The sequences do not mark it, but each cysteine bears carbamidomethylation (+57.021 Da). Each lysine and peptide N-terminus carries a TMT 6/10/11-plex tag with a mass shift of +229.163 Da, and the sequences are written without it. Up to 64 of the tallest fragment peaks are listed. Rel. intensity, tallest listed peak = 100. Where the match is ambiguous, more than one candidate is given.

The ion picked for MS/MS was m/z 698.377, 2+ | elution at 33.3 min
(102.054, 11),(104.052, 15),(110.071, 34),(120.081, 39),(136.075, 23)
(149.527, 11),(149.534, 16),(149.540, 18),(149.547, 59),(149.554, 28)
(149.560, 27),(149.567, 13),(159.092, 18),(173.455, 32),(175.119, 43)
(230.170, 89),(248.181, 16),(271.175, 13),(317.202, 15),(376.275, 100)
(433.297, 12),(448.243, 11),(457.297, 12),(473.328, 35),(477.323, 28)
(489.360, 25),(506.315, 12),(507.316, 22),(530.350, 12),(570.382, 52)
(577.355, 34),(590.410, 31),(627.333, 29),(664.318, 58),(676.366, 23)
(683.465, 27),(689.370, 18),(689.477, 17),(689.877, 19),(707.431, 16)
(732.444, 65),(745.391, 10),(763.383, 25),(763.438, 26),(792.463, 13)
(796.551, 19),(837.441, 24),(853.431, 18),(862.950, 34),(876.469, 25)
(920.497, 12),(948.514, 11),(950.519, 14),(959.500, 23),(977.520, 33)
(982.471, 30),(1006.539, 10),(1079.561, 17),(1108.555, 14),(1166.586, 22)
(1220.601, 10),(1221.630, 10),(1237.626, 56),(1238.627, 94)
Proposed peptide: SMTDVLTMLR (90%)
PTMs: only the fixed ones
Elemental formula: C56[13C]4H107N14[15N]O18S2
Calculated monoisotopic mass: 1394.7464 Da
Cleavages seen: 8 of 9
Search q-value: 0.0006
Source protein: Sickle tail protein homolog (KIAA1217, Q5T5P2)
Location: 809-818
Residues whose order the peaks leave open: T3-D4
Explained peaks:
mz,ion
230.17,whole tag
732.44,y6
664.32,b4
175.12,y1
977.52,b7
763.38,b5
876.47,b6
959.50,b7-H2O
689.88,prec-H2O 2+ isotope
689.37,prec-H2O 2+
1079.56,y9
104.05,Imm-M
317.20,b1
1108.56,b8
271.18,y2-NH3
448.24,b2
948.51,y8
1221.63,b9

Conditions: Sampled organism(s): Homo sapiens. The sample: material: sperm from semen; clinical group: normal. Digest: trypsin. Fragmentation was carried out by HCD, with Orbitrap Fusion as the instrument.